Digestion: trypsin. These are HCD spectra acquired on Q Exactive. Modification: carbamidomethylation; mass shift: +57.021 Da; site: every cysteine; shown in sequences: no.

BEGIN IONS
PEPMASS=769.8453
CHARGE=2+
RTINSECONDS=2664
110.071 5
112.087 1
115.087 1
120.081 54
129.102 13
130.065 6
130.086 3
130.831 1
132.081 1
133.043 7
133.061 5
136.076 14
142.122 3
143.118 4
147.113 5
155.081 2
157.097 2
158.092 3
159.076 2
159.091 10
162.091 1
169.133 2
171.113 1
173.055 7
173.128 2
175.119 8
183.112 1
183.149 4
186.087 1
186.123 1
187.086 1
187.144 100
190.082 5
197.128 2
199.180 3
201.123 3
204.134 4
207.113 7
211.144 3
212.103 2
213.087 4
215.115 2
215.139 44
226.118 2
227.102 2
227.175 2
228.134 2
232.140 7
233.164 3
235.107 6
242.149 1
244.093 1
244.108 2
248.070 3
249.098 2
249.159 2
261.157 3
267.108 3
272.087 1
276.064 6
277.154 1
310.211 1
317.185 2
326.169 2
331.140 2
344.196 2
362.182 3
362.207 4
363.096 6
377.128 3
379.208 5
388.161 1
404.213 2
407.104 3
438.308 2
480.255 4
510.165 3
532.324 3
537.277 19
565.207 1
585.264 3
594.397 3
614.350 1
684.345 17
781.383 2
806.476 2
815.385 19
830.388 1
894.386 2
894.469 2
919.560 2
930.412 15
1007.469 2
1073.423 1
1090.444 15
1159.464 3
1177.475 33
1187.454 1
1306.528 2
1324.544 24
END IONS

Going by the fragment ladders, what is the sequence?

From precursor m/z 769.8453 and charge 2+, the neutral mass comes to 1537.676 Da.

y series, read from the C-terminus, beginning at water plus a proton (19.018):
y1 175.119: +156.101 = R
y2 232.140: +57.021 = G
y3 379.208: +147.068 = F
y4 480.255: +101.047 = T
y5 537.277: +57.022 = G
y6 684.345: +147.068 = F
y7 815.385: +131.040 = M
y8 930.412: +115.027 = D
y9 1090.444: +160.032 = C(+57.02)
y10 1177.475: +87.031 = S
y11 1324.544: +147.069 = F
MH+ - last y ion: 214.14 = possibly L/I + T (order not shown)

b series | from N-terminus | start H+ (1.007):
b2 215.139: +214.132 = possibly L/I + T (order not shown)
b3 362.207: +147.068 = F

Reading, N- to C-terminus: [214.132]FSCDMFGTFGR (unresolved stretches are given as masses).

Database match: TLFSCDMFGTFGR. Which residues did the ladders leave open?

- TL: calculated 214.132, observed 214.132
Whole peptide: calculated 1537.669 Da, measured 1537.676.

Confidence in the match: very high, 99%
Interpreted peaks:
mz,ion
112.087,imm. R-NH3
120.081,imm. F
133.043,imm. C(cam)
158.092,y1-NH3
159.076,int GT
175.119,y1
187.144,a2
197.128,b2-H2O
207.113,int FS-CO
215.115,y2-NH3
215.139,b2
232.140,y2
233.164,int LF-CO
235.107,int FS
248.070,int SC
261.157,int LF
276.064,int CD
344.196,b3-H2O
362.182,y3-NH3
362.207,b3
363.096,int SCD
379.208,y3
407.104,int CDM
480.255,y4
510.165,int FSCD
537.277,y5
684.345,y6
815.385,y7
930.412,y8
1073.423,y9-NH3
1090.444,y9
1159.464,y10-H2O
1177.475,y10
1306.528,y11-H2O
1324.544,y11